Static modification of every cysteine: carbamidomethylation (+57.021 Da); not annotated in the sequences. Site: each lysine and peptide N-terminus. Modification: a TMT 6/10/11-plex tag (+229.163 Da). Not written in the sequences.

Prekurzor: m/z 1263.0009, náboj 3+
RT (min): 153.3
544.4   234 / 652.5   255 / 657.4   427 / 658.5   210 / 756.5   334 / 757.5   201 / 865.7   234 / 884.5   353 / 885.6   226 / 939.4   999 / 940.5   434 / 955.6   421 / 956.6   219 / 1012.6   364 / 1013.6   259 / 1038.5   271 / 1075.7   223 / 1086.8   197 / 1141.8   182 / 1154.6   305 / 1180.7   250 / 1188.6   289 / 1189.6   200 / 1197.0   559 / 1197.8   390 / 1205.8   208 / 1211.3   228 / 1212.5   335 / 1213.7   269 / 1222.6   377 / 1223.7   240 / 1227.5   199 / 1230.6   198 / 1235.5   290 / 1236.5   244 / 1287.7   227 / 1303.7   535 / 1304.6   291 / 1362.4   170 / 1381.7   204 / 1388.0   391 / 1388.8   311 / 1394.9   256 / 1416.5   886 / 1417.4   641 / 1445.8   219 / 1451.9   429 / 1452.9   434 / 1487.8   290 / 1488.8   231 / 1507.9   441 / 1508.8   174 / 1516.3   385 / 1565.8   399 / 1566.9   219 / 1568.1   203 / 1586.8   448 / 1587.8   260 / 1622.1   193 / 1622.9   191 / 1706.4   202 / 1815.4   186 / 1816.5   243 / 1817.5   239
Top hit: AGSVLVQAGPWVGYEQANCKGEQ(+0.98)FVFEK
Probability correct: 50%
Competing matches: AGSVLVQAGPWVGYEQAN(+0.98)CKGEQFVFEK (confidence 15%); AGSVLVQAGPWVGYEQ(+0.98)ANCKGEQFVFEK (confidence 10%); AGSVLVQAGPWVGYEQANCKGEQFVFEK selected as M+1 (confidence 10%)
Peak identities for the first candidate:
652.5,y3
1213.7,y8
1197.0,y16²⁺
1388.0,y19²⁺
1416.5,y20²⁺
1516.3,y22²⁺
1565.8,y23²⁺
544.4,b4
657.4,b5
756.5,b6
884.5,b7
955.6,b8
1012.6,b9
1394.9,b12
1451.9,b13
1287.7,b20²⁺
1706.4,b27²⁺ or y26-H2O²⁺
658.5,b5 isotope
757.5,b6 isotope
885.6,b7 isotope
956.6,b8 isotope
1013.6,b9 isotope

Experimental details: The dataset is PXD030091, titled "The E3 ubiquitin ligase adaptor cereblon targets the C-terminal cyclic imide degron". Species listed for the study: Homo sapiens and Bos taurus. Digestion protease: trypsin. Acquisition details: instrument Orbitrap Fusion Lumos, fragmentation CID. Fragment masses are of low resolution, good to about 0.5 m/z.